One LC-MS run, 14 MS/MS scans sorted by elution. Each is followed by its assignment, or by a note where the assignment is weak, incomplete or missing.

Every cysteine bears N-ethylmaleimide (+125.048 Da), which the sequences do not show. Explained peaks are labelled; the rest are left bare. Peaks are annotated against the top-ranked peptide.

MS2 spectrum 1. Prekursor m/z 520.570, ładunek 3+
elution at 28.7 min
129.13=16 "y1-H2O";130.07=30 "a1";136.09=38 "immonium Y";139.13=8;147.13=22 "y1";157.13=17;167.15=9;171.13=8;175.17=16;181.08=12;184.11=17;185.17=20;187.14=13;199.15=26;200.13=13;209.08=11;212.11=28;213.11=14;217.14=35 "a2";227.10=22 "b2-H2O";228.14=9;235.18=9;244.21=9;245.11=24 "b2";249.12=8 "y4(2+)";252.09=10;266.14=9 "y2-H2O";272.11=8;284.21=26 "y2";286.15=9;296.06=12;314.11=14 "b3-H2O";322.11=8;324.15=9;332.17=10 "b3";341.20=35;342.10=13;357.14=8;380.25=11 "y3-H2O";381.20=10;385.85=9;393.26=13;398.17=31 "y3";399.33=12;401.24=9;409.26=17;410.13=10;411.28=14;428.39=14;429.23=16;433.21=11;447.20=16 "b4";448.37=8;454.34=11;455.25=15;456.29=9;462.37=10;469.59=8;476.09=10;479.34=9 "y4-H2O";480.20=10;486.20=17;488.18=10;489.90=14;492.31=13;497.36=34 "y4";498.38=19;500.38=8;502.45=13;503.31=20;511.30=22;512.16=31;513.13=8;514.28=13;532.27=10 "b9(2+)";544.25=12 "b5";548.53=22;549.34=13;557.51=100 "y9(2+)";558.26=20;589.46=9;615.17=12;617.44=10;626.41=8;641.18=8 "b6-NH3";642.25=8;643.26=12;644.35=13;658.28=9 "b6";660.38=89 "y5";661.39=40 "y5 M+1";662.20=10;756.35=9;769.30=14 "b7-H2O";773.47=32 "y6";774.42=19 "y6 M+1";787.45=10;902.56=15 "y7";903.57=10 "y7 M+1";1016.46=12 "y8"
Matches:
1. [Acetyl]-DSSDPNELYVNHK - 0.85
Monoisotopic mass: 1558.6900 Da
Neutral mass: 1558.688 Da

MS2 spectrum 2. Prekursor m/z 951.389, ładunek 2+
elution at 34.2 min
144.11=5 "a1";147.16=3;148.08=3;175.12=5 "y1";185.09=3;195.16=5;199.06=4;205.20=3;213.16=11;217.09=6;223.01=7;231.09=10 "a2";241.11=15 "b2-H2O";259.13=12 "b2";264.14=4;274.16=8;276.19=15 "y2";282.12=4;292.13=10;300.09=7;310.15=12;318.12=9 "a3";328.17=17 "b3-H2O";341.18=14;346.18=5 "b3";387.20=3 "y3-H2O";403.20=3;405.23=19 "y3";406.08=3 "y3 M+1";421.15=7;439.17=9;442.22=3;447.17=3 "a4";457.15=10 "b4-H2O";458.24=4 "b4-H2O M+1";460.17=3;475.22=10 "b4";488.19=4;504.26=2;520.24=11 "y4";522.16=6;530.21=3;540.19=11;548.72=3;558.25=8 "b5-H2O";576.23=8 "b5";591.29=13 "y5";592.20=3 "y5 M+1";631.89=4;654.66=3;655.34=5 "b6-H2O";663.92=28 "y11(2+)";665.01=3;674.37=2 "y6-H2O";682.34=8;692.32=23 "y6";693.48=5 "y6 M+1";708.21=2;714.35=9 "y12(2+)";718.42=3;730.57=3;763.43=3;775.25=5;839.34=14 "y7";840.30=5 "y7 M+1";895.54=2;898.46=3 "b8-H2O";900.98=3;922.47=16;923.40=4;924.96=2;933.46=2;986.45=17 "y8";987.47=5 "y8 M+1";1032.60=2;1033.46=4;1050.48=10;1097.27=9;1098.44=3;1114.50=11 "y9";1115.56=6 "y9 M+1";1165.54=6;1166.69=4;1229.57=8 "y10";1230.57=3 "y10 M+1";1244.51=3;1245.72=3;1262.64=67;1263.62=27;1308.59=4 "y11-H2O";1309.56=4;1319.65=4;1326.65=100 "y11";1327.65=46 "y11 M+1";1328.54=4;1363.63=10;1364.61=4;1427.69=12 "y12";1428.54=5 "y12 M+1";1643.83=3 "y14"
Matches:
1. [Acetyl]-ESSETPDQFM[Oxidation]TADETR - 0.85
Monoisotopic mass: 1900.7633 Da
Source protein: CD44 antigen (CD44, P16070)
Organism: Homo sapiens
Neutral mass: 1900.763 Da

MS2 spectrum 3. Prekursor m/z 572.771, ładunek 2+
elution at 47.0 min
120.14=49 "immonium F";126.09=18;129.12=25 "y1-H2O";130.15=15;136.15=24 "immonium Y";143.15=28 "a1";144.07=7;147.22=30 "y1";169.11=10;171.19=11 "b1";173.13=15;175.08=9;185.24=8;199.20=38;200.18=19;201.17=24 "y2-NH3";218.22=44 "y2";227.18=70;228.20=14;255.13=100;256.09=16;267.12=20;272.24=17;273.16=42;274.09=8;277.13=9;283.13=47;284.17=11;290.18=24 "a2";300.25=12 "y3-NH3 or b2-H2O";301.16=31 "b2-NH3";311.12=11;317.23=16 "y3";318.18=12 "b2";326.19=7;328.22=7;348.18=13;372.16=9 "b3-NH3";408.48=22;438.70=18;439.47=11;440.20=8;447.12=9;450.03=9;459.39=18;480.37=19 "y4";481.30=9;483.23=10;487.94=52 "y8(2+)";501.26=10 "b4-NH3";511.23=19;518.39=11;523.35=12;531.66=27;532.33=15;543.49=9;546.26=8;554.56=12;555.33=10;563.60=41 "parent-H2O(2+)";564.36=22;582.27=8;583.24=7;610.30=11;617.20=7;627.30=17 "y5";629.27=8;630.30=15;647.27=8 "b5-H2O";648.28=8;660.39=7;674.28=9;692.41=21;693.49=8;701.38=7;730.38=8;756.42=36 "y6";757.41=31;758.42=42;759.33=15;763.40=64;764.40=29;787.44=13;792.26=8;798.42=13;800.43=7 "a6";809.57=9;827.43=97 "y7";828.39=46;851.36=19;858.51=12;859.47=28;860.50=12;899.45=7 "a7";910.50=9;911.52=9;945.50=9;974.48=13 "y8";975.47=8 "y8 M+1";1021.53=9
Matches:
1. [Acetyl]-QFAEM[Oxidation]YVAK - 0.85
Monoisotopic mass: 1143.5270 Da
Neutral mass: 1143.527 Da

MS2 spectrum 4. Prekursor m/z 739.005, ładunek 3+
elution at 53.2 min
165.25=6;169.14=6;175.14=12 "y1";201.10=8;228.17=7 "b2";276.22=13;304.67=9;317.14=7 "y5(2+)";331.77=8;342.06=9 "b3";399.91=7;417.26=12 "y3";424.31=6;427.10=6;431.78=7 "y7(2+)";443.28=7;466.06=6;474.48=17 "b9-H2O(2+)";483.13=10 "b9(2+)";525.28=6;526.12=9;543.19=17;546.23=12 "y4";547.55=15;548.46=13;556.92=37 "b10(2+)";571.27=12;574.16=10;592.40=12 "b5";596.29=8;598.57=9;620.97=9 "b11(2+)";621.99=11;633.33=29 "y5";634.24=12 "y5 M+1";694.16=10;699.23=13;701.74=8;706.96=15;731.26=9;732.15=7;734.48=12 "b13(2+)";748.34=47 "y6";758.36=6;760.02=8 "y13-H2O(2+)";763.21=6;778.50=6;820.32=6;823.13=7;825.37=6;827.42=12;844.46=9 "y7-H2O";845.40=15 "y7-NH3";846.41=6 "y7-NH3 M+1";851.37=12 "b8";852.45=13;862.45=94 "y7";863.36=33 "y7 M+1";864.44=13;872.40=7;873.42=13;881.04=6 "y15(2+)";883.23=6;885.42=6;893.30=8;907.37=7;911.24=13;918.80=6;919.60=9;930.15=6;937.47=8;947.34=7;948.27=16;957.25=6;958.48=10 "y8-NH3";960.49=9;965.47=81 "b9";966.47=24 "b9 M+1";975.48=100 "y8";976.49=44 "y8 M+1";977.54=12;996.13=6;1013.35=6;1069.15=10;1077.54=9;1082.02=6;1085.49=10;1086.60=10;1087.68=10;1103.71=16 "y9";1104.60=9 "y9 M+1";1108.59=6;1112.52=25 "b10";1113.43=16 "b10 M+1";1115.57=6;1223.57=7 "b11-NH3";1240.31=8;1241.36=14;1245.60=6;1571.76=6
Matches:
1. [Acetyl]-ANNLHSGDNFQLNDSEIER - 0.50
Neutral mass: 2213.993 Da

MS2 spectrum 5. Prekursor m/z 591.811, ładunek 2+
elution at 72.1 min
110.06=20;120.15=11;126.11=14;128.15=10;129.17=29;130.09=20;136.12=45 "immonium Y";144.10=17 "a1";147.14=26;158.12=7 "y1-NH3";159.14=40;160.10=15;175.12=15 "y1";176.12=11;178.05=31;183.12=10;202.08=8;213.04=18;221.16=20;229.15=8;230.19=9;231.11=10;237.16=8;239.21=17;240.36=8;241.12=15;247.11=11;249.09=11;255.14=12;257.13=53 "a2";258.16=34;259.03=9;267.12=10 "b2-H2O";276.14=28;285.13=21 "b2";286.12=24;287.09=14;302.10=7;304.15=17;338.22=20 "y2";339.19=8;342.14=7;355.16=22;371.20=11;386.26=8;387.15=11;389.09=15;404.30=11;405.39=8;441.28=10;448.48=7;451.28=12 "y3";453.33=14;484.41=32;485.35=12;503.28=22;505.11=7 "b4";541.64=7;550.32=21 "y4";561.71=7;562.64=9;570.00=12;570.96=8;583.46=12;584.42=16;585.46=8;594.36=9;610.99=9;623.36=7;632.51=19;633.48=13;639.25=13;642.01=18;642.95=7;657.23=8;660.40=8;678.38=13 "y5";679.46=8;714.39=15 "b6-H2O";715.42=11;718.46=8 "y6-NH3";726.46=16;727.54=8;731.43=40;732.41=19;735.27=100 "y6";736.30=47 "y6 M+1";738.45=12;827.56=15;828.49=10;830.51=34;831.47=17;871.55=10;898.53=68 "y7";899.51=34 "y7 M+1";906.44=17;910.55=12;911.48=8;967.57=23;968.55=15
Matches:
1. [Acetyl]-ELYGQVLYR - 0.75
Neutral mass: 1181.607 Da

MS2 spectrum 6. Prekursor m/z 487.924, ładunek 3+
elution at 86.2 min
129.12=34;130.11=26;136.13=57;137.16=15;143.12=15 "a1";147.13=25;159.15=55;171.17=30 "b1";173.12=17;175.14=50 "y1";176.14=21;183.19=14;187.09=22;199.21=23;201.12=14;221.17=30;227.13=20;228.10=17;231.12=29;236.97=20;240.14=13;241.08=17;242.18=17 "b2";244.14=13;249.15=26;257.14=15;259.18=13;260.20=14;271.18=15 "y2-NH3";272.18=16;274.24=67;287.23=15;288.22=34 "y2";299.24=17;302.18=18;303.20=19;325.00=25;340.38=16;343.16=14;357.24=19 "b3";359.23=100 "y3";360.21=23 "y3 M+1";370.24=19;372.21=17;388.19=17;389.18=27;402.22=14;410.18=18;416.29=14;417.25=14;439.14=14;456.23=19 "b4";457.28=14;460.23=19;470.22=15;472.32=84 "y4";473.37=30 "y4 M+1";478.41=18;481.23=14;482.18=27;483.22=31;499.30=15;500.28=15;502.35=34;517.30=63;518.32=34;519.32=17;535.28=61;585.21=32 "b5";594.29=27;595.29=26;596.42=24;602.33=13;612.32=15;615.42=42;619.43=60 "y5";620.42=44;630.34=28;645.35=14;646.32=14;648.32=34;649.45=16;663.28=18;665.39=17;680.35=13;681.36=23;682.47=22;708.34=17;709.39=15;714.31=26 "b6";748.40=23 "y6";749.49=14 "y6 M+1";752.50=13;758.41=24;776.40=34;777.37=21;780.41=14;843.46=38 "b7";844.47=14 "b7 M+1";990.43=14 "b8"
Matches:
1. [Acetyl]-KADVEEEFLALR - 0.50
Neutral mass: 1460.750 Da

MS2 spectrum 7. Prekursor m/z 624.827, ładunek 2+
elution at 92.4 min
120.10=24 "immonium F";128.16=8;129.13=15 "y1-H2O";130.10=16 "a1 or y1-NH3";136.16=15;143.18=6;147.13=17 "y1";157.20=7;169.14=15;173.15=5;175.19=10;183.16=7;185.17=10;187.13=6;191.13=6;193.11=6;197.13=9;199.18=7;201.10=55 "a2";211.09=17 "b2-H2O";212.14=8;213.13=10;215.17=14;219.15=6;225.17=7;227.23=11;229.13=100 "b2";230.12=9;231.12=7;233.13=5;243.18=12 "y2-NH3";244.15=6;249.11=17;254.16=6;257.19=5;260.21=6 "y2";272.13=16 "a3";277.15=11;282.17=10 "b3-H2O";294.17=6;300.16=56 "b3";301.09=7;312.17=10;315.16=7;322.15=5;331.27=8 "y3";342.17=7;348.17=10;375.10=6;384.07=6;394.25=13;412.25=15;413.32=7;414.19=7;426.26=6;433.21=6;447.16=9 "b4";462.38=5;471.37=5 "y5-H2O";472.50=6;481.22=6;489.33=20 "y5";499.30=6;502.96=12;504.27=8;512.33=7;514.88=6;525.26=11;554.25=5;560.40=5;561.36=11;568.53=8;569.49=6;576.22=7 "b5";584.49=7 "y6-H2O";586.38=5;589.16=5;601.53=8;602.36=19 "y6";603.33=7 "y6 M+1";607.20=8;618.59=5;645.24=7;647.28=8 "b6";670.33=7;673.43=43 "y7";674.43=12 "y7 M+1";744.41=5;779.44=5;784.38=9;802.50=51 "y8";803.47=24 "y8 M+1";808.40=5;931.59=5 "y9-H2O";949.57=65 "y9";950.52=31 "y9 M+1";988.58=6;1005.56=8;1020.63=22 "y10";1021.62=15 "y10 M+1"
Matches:
1. [Acetyl]-DAAFEALGTALK - 0.80
Neutral mass: 1247.639 Da

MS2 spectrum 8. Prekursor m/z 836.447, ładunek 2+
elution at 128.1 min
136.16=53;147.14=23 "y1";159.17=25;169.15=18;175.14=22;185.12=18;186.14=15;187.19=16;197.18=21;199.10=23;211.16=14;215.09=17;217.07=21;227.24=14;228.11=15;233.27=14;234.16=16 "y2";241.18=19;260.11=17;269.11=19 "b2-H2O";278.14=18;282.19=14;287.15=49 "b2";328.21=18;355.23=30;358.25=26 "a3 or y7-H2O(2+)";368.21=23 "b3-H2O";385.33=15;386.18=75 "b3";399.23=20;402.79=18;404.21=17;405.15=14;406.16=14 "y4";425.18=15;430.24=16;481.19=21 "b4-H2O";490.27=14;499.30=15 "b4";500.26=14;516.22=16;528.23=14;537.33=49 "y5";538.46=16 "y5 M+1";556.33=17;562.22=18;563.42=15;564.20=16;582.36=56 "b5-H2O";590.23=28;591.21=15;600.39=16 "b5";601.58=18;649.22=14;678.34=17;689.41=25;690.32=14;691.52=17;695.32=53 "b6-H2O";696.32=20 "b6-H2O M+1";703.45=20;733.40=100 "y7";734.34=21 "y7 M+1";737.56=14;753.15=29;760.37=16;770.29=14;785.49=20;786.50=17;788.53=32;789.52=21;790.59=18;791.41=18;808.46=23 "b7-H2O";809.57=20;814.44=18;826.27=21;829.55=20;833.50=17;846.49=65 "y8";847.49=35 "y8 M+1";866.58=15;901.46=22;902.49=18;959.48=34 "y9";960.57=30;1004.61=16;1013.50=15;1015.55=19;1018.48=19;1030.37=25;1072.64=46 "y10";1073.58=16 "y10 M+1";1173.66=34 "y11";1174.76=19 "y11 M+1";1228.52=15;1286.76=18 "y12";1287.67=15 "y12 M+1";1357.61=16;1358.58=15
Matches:
1. [Acetyl]-EDVLTLLLPVMGDSK - 0.85
Monoisotopic mass: 1670.8801 Da
Neutral mass: 1670.879 Da

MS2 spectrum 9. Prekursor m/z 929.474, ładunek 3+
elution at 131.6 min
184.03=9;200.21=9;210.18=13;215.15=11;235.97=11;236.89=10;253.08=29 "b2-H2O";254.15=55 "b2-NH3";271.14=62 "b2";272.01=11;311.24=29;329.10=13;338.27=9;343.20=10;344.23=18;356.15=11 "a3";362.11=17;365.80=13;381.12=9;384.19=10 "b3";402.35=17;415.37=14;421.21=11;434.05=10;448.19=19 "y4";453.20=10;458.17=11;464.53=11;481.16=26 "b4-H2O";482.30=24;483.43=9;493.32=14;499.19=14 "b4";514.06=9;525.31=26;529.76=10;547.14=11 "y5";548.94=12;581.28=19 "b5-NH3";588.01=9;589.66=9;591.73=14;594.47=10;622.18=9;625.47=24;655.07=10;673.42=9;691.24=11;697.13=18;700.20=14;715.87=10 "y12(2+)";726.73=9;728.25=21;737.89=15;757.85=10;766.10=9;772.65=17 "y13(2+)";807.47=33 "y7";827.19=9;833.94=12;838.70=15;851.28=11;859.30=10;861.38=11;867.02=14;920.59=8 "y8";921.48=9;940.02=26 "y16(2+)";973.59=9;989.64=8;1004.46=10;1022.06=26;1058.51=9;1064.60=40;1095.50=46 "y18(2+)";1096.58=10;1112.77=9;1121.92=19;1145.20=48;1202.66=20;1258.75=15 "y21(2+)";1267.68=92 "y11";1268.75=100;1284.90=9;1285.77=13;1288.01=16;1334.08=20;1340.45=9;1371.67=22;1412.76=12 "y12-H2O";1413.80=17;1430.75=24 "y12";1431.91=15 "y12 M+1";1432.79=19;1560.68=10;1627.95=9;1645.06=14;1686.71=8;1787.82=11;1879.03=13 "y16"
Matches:
1. [Acetyl]-NNIDVFYFSTLYPLHILFVEDGK - 0.35
Neutral mass: 2785.400 Da

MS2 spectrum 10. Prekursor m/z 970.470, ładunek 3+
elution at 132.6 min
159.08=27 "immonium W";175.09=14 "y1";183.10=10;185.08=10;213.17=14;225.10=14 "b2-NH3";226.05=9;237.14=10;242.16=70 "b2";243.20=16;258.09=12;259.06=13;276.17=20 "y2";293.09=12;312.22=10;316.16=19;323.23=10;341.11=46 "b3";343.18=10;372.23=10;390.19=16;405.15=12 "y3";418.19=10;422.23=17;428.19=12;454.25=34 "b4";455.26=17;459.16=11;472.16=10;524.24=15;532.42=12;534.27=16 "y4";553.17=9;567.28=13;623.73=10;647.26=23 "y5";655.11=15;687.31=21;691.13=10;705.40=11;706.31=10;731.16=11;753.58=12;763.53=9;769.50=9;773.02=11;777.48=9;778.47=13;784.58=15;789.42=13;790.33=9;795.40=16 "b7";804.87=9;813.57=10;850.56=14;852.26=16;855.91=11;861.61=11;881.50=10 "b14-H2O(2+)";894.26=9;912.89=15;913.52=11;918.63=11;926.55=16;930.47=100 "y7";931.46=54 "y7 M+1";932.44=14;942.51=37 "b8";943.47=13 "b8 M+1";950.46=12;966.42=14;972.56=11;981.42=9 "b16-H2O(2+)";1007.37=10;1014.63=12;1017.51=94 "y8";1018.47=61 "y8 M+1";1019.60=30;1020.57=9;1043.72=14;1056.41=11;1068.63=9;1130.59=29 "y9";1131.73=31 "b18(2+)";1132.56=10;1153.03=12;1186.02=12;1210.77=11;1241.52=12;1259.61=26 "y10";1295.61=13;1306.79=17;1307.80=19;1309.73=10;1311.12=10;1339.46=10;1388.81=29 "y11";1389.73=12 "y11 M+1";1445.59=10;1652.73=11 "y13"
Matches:
1. [Acetyl]-AQVLVNQFWETYEELSPWIEETR - 0.85
Monoisotopic mass: 2908.3919 Da
Source protein: Microtubule-actin cross-linking factor 1, isoforms 6/7 (MACF1, O94854)
Organism: Homo sapiens
Neutral mass: 2908.388 Da

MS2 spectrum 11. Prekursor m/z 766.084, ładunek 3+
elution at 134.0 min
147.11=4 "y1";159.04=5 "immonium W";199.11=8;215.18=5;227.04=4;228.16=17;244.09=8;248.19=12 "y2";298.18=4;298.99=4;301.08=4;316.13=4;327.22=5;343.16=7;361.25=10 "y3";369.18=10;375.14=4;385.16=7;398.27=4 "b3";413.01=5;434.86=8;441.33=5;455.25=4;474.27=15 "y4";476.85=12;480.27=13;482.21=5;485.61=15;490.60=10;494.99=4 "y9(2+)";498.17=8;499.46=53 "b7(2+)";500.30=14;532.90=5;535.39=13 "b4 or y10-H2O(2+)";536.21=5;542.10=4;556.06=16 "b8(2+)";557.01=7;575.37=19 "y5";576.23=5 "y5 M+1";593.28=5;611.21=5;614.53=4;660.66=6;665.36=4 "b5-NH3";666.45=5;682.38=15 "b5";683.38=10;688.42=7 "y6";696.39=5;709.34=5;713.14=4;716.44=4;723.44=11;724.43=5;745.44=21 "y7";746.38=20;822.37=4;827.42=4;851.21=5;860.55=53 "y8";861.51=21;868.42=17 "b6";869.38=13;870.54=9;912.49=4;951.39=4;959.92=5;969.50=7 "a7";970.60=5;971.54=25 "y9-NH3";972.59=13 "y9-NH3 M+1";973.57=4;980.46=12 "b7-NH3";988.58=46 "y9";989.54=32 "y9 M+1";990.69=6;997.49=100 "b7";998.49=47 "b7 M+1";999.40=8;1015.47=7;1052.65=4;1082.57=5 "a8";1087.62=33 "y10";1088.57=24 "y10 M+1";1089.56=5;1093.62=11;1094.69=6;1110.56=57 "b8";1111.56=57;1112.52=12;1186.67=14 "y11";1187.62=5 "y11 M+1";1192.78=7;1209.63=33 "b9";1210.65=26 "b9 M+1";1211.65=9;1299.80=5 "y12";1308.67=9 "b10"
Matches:
1. [Acetyl]-QLNHFWEIVVQDGITLITK - 0.85
Monoisotopic mass: 2295.2263 Da
Source protein: X-ray repair cross-complementing protein 5 (XRCC5, P13010)
Organism: Homo sapiens
Neutral mass: 2295.230 Da

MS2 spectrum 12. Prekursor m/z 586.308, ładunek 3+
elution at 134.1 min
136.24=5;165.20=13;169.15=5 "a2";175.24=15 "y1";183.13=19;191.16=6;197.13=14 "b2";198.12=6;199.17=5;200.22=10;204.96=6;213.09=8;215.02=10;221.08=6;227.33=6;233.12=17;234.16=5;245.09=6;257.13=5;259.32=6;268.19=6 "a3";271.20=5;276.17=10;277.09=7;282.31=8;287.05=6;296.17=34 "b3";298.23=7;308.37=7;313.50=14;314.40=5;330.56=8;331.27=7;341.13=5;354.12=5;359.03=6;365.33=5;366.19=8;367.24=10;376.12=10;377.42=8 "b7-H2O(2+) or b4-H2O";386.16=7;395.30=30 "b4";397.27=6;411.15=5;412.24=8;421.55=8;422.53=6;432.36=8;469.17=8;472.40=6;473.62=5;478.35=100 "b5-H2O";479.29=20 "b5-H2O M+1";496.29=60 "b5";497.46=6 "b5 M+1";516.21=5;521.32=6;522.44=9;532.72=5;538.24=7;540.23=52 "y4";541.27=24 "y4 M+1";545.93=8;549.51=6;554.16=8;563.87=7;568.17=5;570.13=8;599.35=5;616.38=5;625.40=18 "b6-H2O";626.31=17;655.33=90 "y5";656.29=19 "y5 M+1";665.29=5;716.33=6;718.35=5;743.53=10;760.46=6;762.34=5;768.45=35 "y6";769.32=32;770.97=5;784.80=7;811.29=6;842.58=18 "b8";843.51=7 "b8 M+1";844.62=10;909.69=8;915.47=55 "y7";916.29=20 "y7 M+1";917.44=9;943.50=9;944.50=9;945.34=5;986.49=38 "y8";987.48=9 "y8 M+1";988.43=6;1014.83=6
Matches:
1. [Delta:H(2)C(2)]-LGVVTFQAFIDFMSR - 0.85
Monoisotopic mass: 1755.9018 Da
Neutral mass: 1755.902 Da

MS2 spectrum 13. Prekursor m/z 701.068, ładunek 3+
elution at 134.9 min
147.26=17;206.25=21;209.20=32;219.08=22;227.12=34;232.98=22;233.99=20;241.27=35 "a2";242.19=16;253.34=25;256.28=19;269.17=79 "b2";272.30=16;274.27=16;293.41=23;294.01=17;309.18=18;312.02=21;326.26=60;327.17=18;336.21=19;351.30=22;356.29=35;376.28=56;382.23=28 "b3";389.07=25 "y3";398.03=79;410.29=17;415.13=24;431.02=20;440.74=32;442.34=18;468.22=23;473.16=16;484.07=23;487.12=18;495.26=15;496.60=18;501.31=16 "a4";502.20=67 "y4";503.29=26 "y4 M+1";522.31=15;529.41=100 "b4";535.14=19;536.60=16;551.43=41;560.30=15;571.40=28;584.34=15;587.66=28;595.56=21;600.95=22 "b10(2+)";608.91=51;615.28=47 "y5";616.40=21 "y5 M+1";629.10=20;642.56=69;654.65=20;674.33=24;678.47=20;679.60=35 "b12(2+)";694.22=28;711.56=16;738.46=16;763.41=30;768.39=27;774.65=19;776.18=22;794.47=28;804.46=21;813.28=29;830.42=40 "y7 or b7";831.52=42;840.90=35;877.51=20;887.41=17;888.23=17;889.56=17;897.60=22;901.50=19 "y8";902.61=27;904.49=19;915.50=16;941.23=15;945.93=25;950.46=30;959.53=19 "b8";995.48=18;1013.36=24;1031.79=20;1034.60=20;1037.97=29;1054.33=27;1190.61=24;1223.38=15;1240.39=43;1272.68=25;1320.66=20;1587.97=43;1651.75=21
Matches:
1. [Acetyl]-LLLFLSTELQASQILQNK - 0.85
Monoisotopic mass: 2100.1831 Da
Source protein: Protein FAM98B (FAM98B, Q52LJ0)
Organism: Homo sapiens
Neutral mass: 2100.182 Da

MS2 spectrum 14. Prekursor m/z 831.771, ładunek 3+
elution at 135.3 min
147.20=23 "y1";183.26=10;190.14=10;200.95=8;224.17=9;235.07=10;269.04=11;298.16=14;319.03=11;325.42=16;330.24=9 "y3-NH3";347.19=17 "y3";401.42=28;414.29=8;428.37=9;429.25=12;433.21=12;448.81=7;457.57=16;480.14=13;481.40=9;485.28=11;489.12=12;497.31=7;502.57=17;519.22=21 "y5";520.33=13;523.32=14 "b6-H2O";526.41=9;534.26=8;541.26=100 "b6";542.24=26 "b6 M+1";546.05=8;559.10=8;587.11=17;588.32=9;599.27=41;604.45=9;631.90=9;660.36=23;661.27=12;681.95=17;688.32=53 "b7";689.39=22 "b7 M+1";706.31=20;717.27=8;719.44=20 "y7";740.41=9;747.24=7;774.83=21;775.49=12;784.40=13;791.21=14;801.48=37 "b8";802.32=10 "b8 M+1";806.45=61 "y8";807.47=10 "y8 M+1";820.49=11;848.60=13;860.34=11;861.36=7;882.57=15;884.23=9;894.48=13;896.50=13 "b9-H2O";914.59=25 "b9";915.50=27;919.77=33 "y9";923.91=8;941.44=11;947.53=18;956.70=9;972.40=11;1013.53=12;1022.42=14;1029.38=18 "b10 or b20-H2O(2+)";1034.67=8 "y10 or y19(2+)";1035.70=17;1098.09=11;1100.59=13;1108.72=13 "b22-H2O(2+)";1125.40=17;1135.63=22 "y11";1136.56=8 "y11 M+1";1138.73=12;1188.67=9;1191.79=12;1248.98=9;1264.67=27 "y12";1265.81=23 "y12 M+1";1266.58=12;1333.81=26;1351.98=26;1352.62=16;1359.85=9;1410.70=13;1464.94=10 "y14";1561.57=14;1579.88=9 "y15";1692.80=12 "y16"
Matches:
1. [Delta:H(2)C(2)]-LGSAADFLLDISETDLSSLTASIK - 0.65
Neutral mass: 2492.291 Da

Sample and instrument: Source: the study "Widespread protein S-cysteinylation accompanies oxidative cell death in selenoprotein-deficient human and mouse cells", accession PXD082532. The study's record names Homo sapiens and Mus musculus. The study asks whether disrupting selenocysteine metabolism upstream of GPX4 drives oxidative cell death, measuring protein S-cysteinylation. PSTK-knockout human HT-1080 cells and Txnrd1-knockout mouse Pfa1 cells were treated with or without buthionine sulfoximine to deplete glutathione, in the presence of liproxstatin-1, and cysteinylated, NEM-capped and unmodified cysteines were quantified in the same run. In situ TCA precipitation, lysis with NEM thiol blocking, acetone re-precipitation, in-gel trypsin digestion; C18 nanoLC 130-min gradient, Orbitrap Fusion Lumos with FAIMS (-40/-55/-70 V), DDA with HCD and ion-trap MS2. Sample conditions: extract: in-gel tryptic digest. enzyme=trypsin. Instrument and fragmentation method: Orbitrap Fusion Lumos, HCD. Expect fragment mass errors of up to 0.5 m/z.